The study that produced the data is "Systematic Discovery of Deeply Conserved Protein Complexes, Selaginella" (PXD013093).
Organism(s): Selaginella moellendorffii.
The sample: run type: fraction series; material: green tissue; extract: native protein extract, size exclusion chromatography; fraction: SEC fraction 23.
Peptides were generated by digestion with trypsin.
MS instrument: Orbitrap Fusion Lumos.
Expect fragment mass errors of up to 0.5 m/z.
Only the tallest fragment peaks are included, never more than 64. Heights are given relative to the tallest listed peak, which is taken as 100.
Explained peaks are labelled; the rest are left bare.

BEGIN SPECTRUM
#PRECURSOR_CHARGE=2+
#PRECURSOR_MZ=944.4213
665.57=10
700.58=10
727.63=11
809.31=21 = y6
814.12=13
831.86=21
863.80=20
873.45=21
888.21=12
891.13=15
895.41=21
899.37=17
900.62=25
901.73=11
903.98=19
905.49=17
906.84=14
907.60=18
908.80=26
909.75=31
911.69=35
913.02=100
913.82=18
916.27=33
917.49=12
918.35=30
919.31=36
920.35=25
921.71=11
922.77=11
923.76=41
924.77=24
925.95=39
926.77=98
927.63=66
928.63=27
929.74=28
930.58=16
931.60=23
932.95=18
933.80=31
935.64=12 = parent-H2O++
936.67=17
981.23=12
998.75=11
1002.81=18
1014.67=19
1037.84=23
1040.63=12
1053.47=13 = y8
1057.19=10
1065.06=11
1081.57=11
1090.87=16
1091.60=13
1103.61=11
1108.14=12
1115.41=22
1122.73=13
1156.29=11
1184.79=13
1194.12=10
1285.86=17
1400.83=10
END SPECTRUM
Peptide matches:
1. LLSSSDTMEDEM[Dioxidation]QTLR, about even